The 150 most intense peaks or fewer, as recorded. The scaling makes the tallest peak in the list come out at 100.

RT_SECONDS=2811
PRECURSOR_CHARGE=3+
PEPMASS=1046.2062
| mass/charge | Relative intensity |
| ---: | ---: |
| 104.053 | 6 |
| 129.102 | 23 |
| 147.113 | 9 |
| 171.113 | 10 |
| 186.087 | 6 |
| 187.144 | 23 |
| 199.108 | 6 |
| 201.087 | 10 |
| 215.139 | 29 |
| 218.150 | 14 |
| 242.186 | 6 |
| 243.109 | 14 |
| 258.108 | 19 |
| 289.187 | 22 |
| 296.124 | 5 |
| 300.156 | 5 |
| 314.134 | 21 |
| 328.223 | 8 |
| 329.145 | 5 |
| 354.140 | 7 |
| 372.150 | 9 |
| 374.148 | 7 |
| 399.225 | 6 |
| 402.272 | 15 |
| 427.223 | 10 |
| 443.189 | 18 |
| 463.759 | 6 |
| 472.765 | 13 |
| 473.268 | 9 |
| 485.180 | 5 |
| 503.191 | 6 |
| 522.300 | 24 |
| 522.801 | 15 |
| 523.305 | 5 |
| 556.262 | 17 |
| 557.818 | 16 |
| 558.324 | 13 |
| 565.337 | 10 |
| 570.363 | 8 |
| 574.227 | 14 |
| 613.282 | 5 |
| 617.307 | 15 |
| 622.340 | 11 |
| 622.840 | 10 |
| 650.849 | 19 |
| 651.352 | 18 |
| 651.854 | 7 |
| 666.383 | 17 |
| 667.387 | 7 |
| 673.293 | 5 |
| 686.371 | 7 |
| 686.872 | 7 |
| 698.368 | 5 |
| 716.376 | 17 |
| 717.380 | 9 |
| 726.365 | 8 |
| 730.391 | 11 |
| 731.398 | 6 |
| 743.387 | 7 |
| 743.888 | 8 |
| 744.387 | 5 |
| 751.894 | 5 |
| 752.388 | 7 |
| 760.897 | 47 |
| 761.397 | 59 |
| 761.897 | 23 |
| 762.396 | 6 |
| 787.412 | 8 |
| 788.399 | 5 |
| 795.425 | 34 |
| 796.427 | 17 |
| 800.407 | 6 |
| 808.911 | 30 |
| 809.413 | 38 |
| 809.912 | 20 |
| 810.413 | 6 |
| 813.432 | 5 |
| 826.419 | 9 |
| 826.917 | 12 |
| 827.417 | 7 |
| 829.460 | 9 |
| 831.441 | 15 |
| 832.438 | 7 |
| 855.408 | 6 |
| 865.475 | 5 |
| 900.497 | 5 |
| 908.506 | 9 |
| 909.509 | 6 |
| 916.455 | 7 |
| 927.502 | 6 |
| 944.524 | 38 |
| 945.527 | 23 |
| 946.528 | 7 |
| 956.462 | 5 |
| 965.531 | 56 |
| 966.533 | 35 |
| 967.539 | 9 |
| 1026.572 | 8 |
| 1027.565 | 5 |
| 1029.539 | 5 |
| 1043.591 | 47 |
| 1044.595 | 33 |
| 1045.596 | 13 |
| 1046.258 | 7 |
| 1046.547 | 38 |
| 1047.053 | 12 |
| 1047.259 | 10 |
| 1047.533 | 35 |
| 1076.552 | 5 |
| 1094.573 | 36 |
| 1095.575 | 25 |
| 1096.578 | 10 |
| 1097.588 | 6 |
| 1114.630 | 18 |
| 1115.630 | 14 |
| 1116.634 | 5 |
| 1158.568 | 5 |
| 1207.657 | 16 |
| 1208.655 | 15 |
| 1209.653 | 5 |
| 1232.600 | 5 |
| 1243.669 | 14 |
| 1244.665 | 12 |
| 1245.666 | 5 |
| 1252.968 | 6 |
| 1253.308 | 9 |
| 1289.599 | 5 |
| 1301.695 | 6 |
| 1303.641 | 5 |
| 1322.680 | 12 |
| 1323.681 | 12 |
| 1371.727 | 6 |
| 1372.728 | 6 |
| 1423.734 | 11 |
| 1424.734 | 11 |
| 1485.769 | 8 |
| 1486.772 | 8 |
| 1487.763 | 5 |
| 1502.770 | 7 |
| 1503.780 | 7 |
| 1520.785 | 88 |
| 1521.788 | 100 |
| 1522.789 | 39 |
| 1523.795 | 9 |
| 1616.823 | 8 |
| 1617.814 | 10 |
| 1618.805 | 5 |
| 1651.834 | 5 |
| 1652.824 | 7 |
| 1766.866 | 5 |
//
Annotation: 147.113 (y1 +K), 218.150 (y2 +A), 289.187 (y3 +A), 402.272 (y4 +L), 565.337 (y5 +Y), 666.383 (y6 +T), 795.425 (y7 +E), 908.506 (y8 +I), 965.531 (y9 +G), 1094.573 (y10 +E), 1207.657 (y11 +L), 1322.680 (y12 +D), 1423.734 (y13 +T), 1520.785 (y14 +P), 760.897 (y14(2+)), 1651.834 (y15 +M), 826.419 (y15(2+)), 215.139 (b2 +TL), 328.223 (b3 +I), 570.363 (b5 +KN), 730.391 (b7 +GC), 831.441 (b8 +T), 944.524 (b9 +L), 472.765 (b9(2+)), 1043.591 (b10 +V), 522.300 (b10(2+)), 1114.630 (b11 +A), 557.818 (b11(2+)), 1243.669 (b12 +E), 622.340 (b12(2+)), 650.849 (b13(2+) +G), 1371.727 (b14 +A), 686.371 (b14(2+)), 1485.769 (b15 +N), 743.387 (b15(2+)), 1616.823 (b16 +M), 808.911 (b16(2+)), 129.102 (y1-H2O), 1502.770 (y14-H2O), 751.894 (y14-H2O(2+)), 752.388 (y14-NH3(2+)), 813.432 (b8-H2O), 927.502 (b9-NH3), 463.759 (b9-H2O(2+)), 1026.572 (b10-NH3), 956.462 (b19-H2O(2+)), 187.144 (a2), 171.113 (internal VA), 186.087 (internal AN), 199.108 (internal PT), 201.087 (internal AE), 242.186 (internal IK), 243.109 (internal GAN), 258.108 (internal AEG), 296.124 (internal PTD-H2O), 300.156 (internal VAE), 314.134 (internal PTD), 329.145 (internal AEGA), 372.150 (internal EGAN), 374.148 (internal GANM), 556.262 (internal PTDLE), 613.282 (internal PTDLEG), 104.053 (imm M), 473.268 (b9(2+) 13C), 522.801 (b10(2+) 13C), 523.305 (b10(2+) 13C2), 558.324 (b11(2+) 13C), 622.840 (b12(2+) 13C), 651.352 (b13(2+) 13C), 651.854 (b13(2+) 13C2), 667.387 (y6 13C), 686.872 (b14(2+) 13C), 731.398 (b7 13C), 743.888 (b15(2+) 13C), 744.387 (b15(2+) 13C2), 761.397 (y14(2+) 13C), 761.897 (y14(2+) 13C2), 762.396 (y14(2+) 13C3), 796.427 (y7 13C), 809.413 (b16(2+) 13C), 809.912 (b16(2+) 13C2), 810.413 (b16(2+) 13C3), 826.917 (y15(2+) 13C), 827.417 (y15(2+) 13C2), 832.438 (b8 13C), 909.509 (y8 13C), 945.527 (b9 13C), 946.528 (b9 13C2), 966.533 (y9 13C), 967.539 (y9 13C2), 1044.595 (b10 13C), 1045.596 (b10 13C2), 1095.575 (y10 13C), 1096.578 (y10 13C2), 1097.588 (y10 13C3), 1115.630 (b11 13C), 1116.634 (b11 13C2), 1208.655 (y11 13C), 1209.653 (y11 13C2), 1244.665 (b12 13C), 1245.666 (b12 13C2), 1323.681 (y12 13C), 1372.728 (b14 13C), 1424.734 (y13 13C), 1486.772 (b15 13C), 1487.763 (b15 13C2), 1503.780 (y14-H2O 13C), 1521.788 (y14 13C), 1522.789 (y14 13C2), 1523.795 (y14 13C3), 1617.814 (b16 13C), 1618.805 (b16 13C2), 1652.824 (y15 13C)
Proposed sequence: TLIKNGCTLVAEGANMPTDLEGIETYLAAK [0.99]
Mods: none; Theoretical neutral mass: 3135.5832 Da; Error: +4.3 ppm; Backbone bonds with an ion: 26 of 29; Protein's organism: Akkermansia muciniphila

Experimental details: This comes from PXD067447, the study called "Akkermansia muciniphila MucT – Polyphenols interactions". organism=Akkermansia muciniphila ATCC BAA-835. Recorded for this sample: strain: MucT (ATCC BAA-835); material: cells; medium: basal medium; treatment: vehicle control; time: 12 h. Enzymatic digestion was performed using trypsin. Instrument used: Orbitrap Exploris 480. Fragmentation used: HCD.